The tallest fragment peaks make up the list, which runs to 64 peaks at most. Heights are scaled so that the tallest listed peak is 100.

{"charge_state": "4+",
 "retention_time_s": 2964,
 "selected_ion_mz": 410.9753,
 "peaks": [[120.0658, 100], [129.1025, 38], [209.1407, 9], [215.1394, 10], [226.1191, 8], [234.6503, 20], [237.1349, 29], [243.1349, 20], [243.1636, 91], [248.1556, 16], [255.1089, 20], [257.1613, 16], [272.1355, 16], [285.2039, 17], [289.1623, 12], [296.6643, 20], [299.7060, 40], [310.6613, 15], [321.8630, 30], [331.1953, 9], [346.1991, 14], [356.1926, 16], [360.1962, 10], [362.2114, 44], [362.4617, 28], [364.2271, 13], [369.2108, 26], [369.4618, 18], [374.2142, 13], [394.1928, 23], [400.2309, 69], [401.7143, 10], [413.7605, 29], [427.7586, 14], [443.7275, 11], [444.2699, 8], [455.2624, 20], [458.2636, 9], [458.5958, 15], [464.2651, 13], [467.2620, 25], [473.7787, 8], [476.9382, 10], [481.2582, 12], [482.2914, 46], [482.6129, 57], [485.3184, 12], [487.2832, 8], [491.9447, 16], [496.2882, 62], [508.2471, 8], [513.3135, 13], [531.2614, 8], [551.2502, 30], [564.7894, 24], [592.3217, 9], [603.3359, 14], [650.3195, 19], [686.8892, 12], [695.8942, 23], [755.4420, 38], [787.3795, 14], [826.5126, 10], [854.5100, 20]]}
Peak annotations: 120.0658 = y1; 209.1407 = int. VH-CO; 215.1394 = int. LE-CO; 237.1349 = int. VH; 243.1349 = int. LE; 248.1556 = b4-H2O++; 255.1089 = b2-NH3; 257.1613 = b4++; 272.1355 = b2; 285.2039 = int. RK; 331.1953 = b8+++; 394.1928 = y7++; 400.2309 = b3; 427.7586 = b7++; 443.7275 = y8++; 464.2651 = b12+++; 485.3184 = a4; 487.2832 = b8-H2O++; 496.2882 = b8++; 508.2471 = y9++; 513.3135 = b4; 551.2502 = y5; 564.7894 = y10++; 603.3359 = b10++; 650.3195 = y6; 686.8892 = b12-H2O++; 695.8942 = b12++; 755.4420 = b6; 787.3795 = y7; 826.5126 = a7; 854.5100 = b7
Top candidate: DRKILEVHVDKGMT, 99%
Modifications: none | Formula: C70H121N21O22S | Calculated mass: 1639.8716 Da | Explained intensity: 49% | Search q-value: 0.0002 | Protein's organism: Trichoplusia ni

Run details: Source species: Trichoplusia ni. Cleavage enzyme: Asp-N. Precursors were fragmented using HCD; instrument: Orbitrap Exploris 480.